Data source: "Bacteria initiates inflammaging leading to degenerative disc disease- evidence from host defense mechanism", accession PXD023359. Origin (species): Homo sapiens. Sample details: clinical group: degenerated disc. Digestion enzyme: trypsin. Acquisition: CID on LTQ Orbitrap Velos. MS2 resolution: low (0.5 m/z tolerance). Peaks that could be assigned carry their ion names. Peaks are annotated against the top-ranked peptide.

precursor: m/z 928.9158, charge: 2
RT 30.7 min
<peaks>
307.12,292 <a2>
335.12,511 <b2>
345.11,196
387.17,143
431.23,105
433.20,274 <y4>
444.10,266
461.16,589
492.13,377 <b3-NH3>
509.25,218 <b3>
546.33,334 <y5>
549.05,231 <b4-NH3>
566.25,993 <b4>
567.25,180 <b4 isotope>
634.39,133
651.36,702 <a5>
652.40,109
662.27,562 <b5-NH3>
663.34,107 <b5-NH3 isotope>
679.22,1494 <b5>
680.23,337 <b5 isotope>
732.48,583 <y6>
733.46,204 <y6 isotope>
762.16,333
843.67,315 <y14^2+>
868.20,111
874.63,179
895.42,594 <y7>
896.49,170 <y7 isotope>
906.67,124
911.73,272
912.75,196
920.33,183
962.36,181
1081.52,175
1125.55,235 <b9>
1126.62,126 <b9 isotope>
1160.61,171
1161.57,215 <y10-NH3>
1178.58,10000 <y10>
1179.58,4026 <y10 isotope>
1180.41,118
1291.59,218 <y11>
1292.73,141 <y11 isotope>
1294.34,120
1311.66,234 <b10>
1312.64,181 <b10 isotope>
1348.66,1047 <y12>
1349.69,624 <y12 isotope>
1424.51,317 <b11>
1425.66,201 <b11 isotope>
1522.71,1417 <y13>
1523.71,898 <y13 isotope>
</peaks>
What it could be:
- (cam)-NYC(pam)GLPGEYWLGNDK: 0.75